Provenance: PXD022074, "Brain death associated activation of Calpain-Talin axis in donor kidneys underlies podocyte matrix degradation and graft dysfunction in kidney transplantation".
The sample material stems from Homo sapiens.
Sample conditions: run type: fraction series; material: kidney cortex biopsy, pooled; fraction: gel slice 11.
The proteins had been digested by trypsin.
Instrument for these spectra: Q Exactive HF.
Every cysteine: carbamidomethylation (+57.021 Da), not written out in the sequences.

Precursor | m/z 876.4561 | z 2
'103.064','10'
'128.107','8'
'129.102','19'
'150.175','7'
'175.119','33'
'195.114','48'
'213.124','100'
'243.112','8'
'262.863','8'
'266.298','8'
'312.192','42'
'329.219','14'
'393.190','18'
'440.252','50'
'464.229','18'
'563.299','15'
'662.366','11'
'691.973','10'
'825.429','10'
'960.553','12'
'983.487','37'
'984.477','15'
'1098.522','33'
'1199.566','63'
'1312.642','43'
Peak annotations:
ion	m/z
a1	128.107
y1	175.119
b2-H2O	195.114
b2	213.124
b3	312.192
y3	393.190
b4	440.252
y4	464.229
y5	563.299
y6	662.366
y7	825.429
y9	983.487
y10	1098.522
y11	1199.566
y12	1312.642
Sequences that fit:
* [+42.0106]-IGVQLTDSAYVVASMR - 0.90
Precursor mass error: +3.0 ppm | Cleavages seen: 12 of 15 | Source protein: Phosphoenolpyruvate carboxykinase [GTP], mitochondrial (PCK2, Q16822) | Position in protein: 174-189 | Measured neutral mass: 1750.898 Da | Stretches of unproven order: I1-G2, S8-A9, S14-M15